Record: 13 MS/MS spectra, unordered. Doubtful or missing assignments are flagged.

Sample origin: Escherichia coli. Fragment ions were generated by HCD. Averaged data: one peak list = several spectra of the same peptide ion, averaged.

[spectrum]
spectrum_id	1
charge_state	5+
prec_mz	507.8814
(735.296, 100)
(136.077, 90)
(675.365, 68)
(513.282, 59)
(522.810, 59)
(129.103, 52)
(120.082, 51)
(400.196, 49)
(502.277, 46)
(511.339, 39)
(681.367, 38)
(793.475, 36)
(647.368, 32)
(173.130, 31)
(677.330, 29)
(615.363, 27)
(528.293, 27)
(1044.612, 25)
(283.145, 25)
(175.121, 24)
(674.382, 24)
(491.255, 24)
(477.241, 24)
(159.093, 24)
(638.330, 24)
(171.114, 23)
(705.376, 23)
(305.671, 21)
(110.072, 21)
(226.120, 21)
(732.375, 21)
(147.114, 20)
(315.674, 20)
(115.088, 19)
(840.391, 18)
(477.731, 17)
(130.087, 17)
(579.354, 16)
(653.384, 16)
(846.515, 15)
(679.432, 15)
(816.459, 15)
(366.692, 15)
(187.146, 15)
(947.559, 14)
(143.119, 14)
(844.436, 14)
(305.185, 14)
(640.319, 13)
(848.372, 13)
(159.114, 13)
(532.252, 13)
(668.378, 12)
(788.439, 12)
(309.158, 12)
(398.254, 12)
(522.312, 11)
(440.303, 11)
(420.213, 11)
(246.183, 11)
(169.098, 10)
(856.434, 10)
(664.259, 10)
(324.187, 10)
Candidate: KHESGVVTDPQTVLPTTTLREVK
Confidence in the match: strong, 90%
Labelled peaks: 147.114 -> y1, 246.183 -> y2, 846.515 -> y7, 947.559 -> y8, 1044.612 -> y9, 522.810 -> y9++, 579.354 -> y10++, 638.330 -> b6, 477.241 -> b9++, 640.319 -> b12++, 129.103 -> y1-H2O, 130.087 -> y1-NH3, 110.072 -> imm. H

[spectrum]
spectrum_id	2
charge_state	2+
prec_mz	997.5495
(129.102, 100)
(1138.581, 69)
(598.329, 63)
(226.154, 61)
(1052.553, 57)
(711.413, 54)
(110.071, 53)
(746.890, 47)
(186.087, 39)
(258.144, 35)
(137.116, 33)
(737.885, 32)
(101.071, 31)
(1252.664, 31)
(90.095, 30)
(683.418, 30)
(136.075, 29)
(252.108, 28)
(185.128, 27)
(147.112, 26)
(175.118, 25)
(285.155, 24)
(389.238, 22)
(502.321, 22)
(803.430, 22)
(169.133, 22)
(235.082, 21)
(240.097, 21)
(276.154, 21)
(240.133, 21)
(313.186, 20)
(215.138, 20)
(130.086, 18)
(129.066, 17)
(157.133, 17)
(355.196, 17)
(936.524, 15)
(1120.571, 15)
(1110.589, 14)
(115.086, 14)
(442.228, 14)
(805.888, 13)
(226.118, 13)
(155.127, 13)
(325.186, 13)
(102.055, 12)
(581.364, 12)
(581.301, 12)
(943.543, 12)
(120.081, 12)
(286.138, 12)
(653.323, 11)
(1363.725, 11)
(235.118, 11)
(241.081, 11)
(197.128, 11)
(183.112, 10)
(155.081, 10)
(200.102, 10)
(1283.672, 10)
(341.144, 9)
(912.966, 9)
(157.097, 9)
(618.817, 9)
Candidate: LAQERIPGADSPKELLEK
Confidence in the match: very strong, 99%
Labelled peaks: 147.112 -> y1, 276.154 -> y2, 389.238 -> y3, 502.321 -> y4, 943.543 -> y8, 1283.672 -> y12, 185.128 -> b2, 313.186 -> b3, 442.228 -> b4, 598.329 -> b5, 711.413 -> b6, 936.524 -> b9, 1138.581 -> b11, 1363.725 -> b13, 746.890 -> b14++, 803.430 -> b15++, 129.102 -> y1-H2O, 130.086 -> y1-NH3, 258.144 -> y2-H2O, 581.301 -> b5-NH3, 1120.571 -> b11-H2O, 737.885 -> b14-H2O++, 157.133 -> a2, 683.418 -> a6, 1110.589 -> a11, 226.118 -> internal PGA, 341.144 -> internal PGAD, 355.196 -> internal PKE, 581.364 -> internal PKELL, 101.071 -> imm. Q, 102.055 -> imm. E

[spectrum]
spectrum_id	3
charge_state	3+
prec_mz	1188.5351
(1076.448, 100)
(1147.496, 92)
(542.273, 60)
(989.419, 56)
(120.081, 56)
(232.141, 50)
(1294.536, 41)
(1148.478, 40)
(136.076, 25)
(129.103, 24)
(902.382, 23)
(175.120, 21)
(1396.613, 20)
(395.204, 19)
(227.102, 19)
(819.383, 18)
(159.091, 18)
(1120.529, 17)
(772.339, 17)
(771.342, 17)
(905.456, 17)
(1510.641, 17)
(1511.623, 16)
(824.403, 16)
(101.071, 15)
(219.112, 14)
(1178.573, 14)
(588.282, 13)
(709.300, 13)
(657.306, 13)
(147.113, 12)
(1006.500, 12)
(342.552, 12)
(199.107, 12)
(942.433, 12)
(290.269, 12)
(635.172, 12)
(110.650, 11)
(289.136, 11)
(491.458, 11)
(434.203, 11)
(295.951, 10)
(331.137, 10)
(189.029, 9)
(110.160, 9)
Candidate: KN[Deamidated]LN[Deamidated]ASN[Deamidated]YTGGLDQFAKDLDTFASSMNDFYGR
Confidence in the match: strong, 90%
Labelled peaks: 175.120 -> y1, 232.141 -> y2, 395.204 -> y3, 542.273 -> y4, 657.306 -> y5, 771.342 -> y6, 902.382 -> y7, 989.419 -> y8, 1076.448 -> y9, 1147.496 -> y10, 1510.641 -> y13, 227.102 -> b2-NH3, 219.112 -> internal FA, 101.071 -> imm. Q, 120.081 -> imm. F, 136.076 -> imm. Y, 772.339 -> y6 iso1, 1511.623 -> y13 iso1

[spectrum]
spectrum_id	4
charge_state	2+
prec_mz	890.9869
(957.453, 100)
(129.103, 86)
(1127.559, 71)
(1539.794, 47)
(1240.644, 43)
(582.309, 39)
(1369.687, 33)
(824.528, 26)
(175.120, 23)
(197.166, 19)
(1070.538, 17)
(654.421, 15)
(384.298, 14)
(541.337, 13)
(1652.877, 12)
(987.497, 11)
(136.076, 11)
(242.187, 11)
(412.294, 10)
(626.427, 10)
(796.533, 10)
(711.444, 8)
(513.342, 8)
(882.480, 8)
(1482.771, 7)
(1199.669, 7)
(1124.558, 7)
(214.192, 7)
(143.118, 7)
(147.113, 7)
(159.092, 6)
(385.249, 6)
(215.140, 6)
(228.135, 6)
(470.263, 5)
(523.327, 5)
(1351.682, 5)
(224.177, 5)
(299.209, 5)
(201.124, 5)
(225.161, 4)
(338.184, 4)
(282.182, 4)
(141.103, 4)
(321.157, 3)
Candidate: KIGLELGLPYDMLYR
Confidence in the match: very strong, 99%
Labelled peaks: 175.120 -> y1, 338.184 -> y2, 582.309 -> y4, 957.453 -> y7, 1070.538 -> y8, 1127.559 -> y9, 1240.644 -> y10, 1369.687 -> y11, 1482.771 -> y12, 1539.794 -> y13, 1652.877 -> y14, 242.187 -> b2, 299.209 -> b3, 412.294 -> b4, 541.337 -> b5, 654.421 -> b6, 711.444 -> b7, 824.528 -> b8, 1199.669 -> b11, 321.157 -> y2-NH3, 1351.682 -> y11-H2O, 224.177 -> b2-H2O, 225.161 -> b2-NH3, 282.182 -> b3-NH3, 523.327 -> b5-H2O, 214.192 -> a2, 384.298 -> a4, 513.342 -> a5, 626.427 -> a6, 796.533 -> a8, 882.480 -> precursor-NH3++, 136.076 -> imm. Y

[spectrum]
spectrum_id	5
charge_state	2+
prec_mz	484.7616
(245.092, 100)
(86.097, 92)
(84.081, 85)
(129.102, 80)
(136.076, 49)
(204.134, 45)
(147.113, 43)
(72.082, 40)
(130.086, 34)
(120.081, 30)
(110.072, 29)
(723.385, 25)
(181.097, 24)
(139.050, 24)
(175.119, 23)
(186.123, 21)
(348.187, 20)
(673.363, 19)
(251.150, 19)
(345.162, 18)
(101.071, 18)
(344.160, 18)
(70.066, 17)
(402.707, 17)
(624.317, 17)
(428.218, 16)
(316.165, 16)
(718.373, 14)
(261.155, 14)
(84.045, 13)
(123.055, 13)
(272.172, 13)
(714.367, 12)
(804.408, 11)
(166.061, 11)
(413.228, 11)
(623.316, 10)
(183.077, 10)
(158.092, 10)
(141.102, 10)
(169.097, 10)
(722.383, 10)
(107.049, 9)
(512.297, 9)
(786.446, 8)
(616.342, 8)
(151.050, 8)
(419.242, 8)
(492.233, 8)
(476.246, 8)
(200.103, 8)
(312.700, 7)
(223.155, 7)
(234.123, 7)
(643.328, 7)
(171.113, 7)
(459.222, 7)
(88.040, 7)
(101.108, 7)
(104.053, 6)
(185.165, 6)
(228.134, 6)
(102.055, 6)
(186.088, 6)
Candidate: LHN[Deamidated]ASQLGK
Confidence in the match: very strong, 99%
Labelled peaks: 147.113 -> y1, 204.134 -> y2, 718.373 -> y7, 428.218 -> y8++, 251.150 -> b2, 129.102 -> y1-H2O, 130.086 -> y1-NH3, 186.123 -> y2-H2O, 402.707 -> b8-H2O++, 223.155 -> a2, 476.246 -> precursor-NH3++, 84.045 -> imm. Q-NH3, 84.081 -> imm. K-NH3, 86.097 -> imm. L/I, 101.071 -> imm. Q, 101.108 -> imm. K, 110.072 -> imm. H

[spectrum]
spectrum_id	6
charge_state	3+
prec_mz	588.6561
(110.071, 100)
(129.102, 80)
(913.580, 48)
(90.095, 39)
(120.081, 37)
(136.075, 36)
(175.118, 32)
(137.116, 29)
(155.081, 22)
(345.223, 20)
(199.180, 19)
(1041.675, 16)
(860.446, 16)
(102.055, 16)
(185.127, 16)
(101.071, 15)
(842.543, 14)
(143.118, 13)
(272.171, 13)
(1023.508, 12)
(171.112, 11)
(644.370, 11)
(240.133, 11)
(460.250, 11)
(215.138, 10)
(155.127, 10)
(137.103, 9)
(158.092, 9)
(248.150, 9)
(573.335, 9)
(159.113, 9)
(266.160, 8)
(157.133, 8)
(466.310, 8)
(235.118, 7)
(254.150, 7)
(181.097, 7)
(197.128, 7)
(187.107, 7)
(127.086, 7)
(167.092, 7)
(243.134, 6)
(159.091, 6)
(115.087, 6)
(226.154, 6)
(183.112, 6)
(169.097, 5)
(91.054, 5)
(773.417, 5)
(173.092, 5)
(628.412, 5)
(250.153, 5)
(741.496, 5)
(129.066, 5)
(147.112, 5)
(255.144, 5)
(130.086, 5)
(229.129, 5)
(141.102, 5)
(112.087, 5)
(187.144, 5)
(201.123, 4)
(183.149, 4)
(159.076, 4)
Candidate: LIKEEKYSEALDVAR
Confidence in the match: very strong, 99%
Labelled peaks: 175.118 -> y1, 345.223 -> y3, 460.250 -> y4, 573.335 -> y5, 644.370 -> y6, 773.417 -> y7, 860.446 -> y8, 1023.508 -> y9, 158.092 -> y1-NH3, 229.129 -> y2-NH3, 199.180 -> a2, 102.055 -> imm. E, 112.087 -> imm. R-NH3, 136.075 -> imm. Y

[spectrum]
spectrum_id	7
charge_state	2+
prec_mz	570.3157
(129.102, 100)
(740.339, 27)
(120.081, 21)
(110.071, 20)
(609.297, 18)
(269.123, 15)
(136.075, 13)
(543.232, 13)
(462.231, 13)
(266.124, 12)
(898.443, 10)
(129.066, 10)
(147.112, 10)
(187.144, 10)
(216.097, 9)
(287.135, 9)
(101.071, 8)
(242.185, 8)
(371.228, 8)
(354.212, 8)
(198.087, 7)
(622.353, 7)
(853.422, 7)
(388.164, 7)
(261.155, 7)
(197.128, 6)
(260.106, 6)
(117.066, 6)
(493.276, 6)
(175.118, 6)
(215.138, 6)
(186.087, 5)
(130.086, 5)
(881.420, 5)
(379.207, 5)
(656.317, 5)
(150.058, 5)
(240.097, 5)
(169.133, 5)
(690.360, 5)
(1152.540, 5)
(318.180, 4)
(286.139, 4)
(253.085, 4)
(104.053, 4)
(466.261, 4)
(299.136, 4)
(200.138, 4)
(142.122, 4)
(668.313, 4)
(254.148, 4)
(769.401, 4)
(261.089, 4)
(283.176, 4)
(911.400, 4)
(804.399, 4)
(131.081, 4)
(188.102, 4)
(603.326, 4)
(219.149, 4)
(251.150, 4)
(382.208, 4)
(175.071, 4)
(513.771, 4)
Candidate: LKEIIHQQM
Confidence in the match: very strong, 99%
Labelled peaks: 150.058 -> y1, 543.232 -> y4, 656.317 -> y5, 769.401 -> y6, 898.443 -> y7, 513.771 -> y8++, 242.185 -> b2, 371.228 -> b3, 260.106 -> y2-H2O, 261.089 -> y2-NH3, 388.164 -> y3-H2O, 881.420 -> y7-NH3, 101.071 -> imm. Q, 104.053 -> imm. M, 110.071 -> imm. H

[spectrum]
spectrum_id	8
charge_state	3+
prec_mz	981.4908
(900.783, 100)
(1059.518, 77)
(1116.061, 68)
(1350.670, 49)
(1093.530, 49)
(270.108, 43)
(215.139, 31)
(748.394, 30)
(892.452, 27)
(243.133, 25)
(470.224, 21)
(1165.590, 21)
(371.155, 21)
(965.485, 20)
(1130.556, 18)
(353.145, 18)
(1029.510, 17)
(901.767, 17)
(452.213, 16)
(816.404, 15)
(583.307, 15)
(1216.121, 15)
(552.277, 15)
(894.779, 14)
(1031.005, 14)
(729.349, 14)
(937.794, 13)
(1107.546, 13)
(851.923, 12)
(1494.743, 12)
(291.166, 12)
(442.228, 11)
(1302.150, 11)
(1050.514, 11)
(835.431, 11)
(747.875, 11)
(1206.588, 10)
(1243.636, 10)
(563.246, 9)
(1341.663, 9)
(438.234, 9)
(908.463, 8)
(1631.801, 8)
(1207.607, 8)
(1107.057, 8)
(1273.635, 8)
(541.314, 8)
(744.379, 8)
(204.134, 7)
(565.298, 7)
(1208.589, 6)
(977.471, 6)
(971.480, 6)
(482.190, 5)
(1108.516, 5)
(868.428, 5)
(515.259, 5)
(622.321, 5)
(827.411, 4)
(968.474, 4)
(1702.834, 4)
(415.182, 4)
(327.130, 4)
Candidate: LEPGDTVLGMNLAHGGHLTHGSPVNFSGK
Confidence in the match: very strong, 99%
Labelled peaks: 204.134 -> y2, 291.166 -> y3, 438.234 -> y4, 552.277 -> y5, 748.394 -> y7, 835.431 -> y8, 892.452 -> y9, 1029.510 -> y10, 515.259 -> y10++, 1130.556 -> y11, 1243.636 -> y12, 622.321 -> y12++, 1494.743 -> y15, 747.875 -> y15++, 1631.801 -> y16, 816.404 -> y16++, 1702.834 -> y17, 851.923 -> y17++, 908.463 -> y18++, 965.485 -> y19++, 1031.005 -> y20++, 1059.518 -> y21++, 1116.061 -> y22++, 1165.590 -> y23++, 1216.121 -> y24++, 1273.635 -> y25++, 1302.150 -> y26++, 868.428 -> y26+++, 1350.670 -> y27++, 900.783 -> y27+++, 243.133 -> b2, 1050.514 -> y21-H2O++, 1107.057 -> y22-H2O++, 1107.546 -> y22-NH3++, 1207.607 -> y24-NH3++, 1341.663 -> y27-H2O++, 215.139 -> a2, 270.108 -> internal PGD, 371.155 -> internal PGDT, 470.224 -> internal PGDTV, 583.307 -> internal PGDTVL

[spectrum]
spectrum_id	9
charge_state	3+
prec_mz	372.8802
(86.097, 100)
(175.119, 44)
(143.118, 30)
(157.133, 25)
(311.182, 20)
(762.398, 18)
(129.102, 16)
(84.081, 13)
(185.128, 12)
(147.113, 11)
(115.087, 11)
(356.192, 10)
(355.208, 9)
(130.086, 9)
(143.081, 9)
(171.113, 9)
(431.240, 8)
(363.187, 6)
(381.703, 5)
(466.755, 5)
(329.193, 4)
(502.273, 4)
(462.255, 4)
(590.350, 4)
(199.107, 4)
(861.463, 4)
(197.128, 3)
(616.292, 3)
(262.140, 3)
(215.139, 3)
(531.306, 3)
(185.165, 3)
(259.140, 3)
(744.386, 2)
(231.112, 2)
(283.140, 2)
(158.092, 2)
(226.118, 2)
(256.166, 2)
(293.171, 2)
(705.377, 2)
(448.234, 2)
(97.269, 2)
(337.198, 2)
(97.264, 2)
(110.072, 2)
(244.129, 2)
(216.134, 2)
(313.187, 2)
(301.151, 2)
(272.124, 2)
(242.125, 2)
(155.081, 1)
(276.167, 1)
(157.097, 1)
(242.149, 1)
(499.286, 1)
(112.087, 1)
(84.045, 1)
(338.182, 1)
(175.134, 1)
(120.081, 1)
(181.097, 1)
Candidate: LAAVGDKVTDK
Confidence in the match: very strong, 99%
Labelled peaks: 147.113 -> y1, 262.140 -> y2, 363.187 -> y3, 462.255 -> y4, 590.350 -> y5, 705.377 -> y6, 762.398 -> y7, 381.703 -> y7++, 861.463 -> y8, 431.240 -> y8++, 466.755 -> y9++, 502.273 -> y10++, 185.128 -> b2, 256.166 -> b3, 129.102 -> y1-H2O, 130.086 -> y1-NH3, 244.129 -> y2-H2O, 744.386 -> y7-H2O, 157.133 -> a2, 115.087 -> internal AA-CO, 143.081 -> internal AA, 143.118 -> internal AV-CO, 157.097 -> internal VG, 171.113 -> internal AV, 242.149 -> internal AAV, 272.124 -> internal VGD, 301.151 -> internal GDK, 84.081 -> imm. K-NH3, 86.097 -> imm. L/I

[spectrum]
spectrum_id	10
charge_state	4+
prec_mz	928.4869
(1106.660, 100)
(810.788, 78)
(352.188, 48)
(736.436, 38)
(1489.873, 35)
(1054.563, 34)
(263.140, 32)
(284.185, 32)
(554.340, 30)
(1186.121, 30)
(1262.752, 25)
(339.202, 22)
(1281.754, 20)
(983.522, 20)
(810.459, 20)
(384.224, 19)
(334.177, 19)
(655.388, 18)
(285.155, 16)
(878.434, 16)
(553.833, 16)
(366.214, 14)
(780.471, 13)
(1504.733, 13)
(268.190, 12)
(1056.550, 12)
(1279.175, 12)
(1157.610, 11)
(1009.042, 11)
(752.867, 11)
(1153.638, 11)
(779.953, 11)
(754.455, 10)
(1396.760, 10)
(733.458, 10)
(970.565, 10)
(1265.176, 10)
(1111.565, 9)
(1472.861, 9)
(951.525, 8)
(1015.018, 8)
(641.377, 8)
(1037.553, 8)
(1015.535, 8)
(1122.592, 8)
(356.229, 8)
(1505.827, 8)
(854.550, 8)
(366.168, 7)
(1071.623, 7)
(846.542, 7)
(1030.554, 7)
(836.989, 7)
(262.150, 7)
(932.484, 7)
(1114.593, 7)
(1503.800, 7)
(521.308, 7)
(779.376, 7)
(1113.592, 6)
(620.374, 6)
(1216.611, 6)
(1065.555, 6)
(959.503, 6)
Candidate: LGC[Carbamidomethyl]IN[Deamidated]HAMLTAQVIQHAGLTLAGWVANDVTPPGKR
Confidence in the match: strong, 90%
Labelled peaks: 554.340 -> y5, 655.388 -> y6, 754.455 -> y7, 983.522 -> y9, 1054.563 -> y10, 352.188 -> y10+++, 1153.638 -> y11, 1396.760 -> y13, 1030.554 -> y20++, 1015.535 -> b19++, 1122.592 -> b21++, 736.436 -> y7-H2O, 1037.553 -> y10-NH3, 1113.592 -> b21-H2O++, 285.155 -> internal VAN

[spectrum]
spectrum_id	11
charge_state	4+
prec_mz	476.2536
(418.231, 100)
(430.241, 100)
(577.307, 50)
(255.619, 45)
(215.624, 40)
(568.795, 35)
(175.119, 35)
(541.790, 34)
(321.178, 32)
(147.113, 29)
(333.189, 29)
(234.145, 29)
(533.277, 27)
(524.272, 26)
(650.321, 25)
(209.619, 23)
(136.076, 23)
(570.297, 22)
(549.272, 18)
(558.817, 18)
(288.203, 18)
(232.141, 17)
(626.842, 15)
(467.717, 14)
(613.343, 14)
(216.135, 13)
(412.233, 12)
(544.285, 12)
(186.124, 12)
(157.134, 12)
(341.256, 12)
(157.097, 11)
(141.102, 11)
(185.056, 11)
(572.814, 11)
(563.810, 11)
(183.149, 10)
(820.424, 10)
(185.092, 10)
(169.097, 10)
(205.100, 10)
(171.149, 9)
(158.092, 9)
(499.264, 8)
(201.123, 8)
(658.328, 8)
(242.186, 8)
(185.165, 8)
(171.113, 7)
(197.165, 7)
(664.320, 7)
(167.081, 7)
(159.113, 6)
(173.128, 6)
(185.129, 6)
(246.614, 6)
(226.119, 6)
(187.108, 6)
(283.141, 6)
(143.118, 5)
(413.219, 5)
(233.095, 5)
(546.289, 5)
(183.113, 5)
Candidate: KIVTEGDKSSVVN[Deamidated]NPTGR
Confidence in the match: moderate, 80%
Other possibilities: KIVTEGDKSSVVNN[Deamidated]PTGR [very weak, 5%]
Labelled peaks for the leading candidate: 175.119 -> y1, 232.141 -> y2, 333.189 -> y3, 430.241 -> y4, 215.624 -> y4++, 544.285 -> y5, 242.186 -> b2, 341.256 -> b3, 572.814 -> b11++, 158.092 -> y1-NH3, 412.233 -> y4-H2O, 413.219 -> y4-NH3, 563.810 -> b11-H2O++, 613.343 -> b12-H2O++

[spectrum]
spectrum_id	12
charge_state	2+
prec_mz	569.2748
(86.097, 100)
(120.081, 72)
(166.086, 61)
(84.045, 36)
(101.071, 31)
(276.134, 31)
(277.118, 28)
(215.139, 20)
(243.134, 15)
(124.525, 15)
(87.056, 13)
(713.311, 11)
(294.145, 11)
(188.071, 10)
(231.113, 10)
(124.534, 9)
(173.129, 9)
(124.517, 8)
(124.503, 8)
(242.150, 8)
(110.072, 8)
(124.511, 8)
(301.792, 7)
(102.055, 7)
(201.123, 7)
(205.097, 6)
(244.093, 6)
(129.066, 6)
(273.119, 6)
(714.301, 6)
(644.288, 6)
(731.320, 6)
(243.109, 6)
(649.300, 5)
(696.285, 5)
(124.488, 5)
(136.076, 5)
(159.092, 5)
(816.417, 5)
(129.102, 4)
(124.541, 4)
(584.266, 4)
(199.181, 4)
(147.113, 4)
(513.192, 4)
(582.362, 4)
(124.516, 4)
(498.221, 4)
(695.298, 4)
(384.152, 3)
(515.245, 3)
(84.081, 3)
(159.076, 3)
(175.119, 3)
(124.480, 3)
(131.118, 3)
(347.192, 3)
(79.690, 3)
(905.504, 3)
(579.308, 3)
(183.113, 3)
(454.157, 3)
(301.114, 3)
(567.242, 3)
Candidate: LETGNESLQF
Confidence in the match: very strong, 99%
Labelled peaks: 166.086 -> y1, 294.145 -> y2, 243.134 -> b2, 515.245 -> b5, 644.288 -> b6, 731.320 -> b7, 276.134 -> y2-H2O, 277.118 -> y2-NH3, 498.221 -> b5-NH3, 713.311 -> b7-H2O, 215.139 -> a2, 159.076 -> internal TG, 173.129 -> internal SL-CO, 183.113 -> internal SL-H2O, 201.123 -> internal SL, 242.150 -> internal LQ, 244.093 -> internal NE, 273.119 -> internal TGN, 301.114 -> internal GNE, 84.045 -> imm. E-H2O, 86.097 -> imm. L/I, 87.056 -> imm. N, 101.071 -> imm. Q, 102.055 -> imm. E, 120.081 -> imm. F

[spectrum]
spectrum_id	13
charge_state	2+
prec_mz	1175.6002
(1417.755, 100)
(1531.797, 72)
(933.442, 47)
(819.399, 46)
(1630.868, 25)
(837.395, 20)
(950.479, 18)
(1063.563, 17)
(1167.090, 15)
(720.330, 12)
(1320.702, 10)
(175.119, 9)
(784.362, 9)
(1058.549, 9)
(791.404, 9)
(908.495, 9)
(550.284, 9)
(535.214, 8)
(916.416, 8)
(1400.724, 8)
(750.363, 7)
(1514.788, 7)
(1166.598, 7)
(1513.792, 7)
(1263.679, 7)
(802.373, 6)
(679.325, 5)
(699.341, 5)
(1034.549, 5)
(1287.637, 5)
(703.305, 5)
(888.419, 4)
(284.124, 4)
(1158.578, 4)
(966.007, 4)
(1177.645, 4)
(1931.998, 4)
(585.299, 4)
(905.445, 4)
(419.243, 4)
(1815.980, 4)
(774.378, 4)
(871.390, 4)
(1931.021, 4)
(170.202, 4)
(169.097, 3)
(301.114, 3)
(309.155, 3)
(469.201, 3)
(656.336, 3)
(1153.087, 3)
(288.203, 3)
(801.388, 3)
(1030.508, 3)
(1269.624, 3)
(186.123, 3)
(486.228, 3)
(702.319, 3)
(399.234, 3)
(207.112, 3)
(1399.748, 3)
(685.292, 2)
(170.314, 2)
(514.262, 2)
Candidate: LENARDAYAGGANLIAISC[Carbamidomethyl]KSR
Confidence in the match: weak, 60%
Labelled peaks: 175.119 -> y1, 1417.755 -> y14, 699.341 -> b6, 933.442 -> b8, 1399.748 -> y14-H2O, 1400.724 -> y14-NH3, 916.416 -> b8-NH3, 905.445 -> a8, 1166.598 -> precursor-H2O++, 1167.090 -> precursor-NH3++